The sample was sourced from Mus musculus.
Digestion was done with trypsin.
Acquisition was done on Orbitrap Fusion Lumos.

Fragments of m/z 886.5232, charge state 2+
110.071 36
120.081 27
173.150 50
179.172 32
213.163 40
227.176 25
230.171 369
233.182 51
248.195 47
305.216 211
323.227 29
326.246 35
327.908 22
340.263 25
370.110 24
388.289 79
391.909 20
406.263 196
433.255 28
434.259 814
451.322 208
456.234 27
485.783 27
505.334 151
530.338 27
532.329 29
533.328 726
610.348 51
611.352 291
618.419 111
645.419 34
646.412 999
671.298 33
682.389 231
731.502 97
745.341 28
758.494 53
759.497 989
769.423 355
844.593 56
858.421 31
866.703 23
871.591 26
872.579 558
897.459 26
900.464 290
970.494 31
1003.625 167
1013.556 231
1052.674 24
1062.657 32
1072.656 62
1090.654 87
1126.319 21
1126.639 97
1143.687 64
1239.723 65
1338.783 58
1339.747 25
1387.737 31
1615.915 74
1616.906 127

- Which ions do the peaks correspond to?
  {"y(1) +K[TMTpro]": 451.322, "y(2) +C[Carbamidomethyl]": 611.352, "y(3) +A": 682.389, "y(4) +S": 769.423, "y(5) +M": 900.464, "y(6) +L": 1013.556, "y(7) +L": 1126.639, "y(8) +L": 1239.723, "y(9) +V": 1338.783, "b(1) +[TMTpro]-E": 434.259, "b(2) +V": 533.328, "b(3) +L": 646.412, "b(4) +L": 759.497, "b(5) +L": 872.579, "b(6) +M": 1003.625, "b(7) +S": 1090.654, "b(8)-18": 1143.687, "a(1)": 406.263, "a(2)": 505.334, "a(3)": 618.419, "a(4)": 731.502, "a(7)": 1062.657, "internal VL": 213.163, "internal LL": 227.176, "internal VLL": 326.246, "internal LLL": 340.263, "tag ion": 305.216}

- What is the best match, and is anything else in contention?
  * [TMTpro]-EVLLLMSAC[Carbamidomethyl]K[TMTpro] | confident

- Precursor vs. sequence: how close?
  A theoretical m/z of 886.5189 puts the error at +4.8 ppm.

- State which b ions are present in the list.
  b1, b2, b3, b4, b5, b6 and b7.

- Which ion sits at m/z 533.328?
  At m/z 533.328 the ion is b(2), which denotes the first 2 residues (EV), charge 1+.

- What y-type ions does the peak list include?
  y1, y2, y3, y4, y5, y6, y7, y8 and y9.